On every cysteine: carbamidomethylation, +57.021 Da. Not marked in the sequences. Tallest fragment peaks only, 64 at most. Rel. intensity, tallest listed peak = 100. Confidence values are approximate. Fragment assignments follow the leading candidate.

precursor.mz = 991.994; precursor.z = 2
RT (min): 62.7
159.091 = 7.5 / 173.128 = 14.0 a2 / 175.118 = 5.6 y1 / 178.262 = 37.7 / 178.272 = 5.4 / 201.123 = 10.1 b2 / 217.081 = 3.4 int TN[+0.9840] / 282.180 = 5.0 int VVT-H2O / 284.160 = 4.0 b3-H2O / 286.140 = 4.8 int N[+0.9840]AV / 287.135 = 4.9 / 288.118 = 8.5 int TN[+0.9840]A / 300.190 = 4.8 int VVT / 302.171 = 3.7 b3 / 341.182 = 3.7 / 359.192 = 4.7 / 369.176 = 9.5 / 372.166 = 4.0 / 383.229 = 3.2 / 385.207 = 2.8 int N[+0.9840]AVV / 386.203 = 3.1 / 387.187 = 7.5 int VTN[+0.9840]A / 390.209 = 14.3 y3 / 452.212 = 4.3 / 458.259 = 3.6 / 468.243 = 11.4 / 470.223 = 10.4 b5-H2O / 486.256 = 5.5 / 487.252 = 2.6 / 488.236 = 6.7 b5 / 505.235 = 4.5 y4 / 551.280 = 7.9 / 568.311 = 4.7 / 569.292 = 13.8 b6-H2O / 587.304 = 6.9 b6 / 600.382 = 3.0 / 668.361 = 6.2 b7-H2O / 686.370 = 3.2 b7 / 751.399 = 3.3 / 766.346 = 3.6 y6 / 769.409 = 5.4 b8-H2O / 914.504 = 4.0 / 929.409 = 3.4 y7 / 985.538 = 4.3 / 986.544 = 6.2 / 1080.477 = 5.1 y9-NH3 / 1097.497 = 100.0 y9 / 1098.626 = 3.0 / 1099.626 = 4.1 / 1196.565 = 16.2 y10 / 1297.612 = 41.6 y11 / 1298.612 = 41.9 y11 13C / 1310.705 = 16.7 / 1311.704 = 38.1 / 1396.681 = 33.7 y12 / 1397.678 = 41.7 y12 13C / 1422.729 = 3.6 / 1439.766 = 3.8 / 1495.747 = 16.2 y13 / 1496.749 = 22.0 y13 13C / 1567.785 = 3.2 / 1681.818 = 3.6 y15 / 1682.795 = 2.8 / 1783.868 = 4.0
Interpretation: TVTN[+0.9840]AVVTVPAYFNDSQR
P(correct): 95%
Mods: deamidation on N4
Calculated mass: 1981.9745 Da
Explained intensity: 68%
Cleavages seen: 12 of 17
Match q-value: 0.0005

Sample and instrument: Conditions of this sample: organism: Papio (baboon). Proteins were proteolysed with trypsin. Precursors were fragmented using HCD; instrument: Orbitrap Fusion Lumos.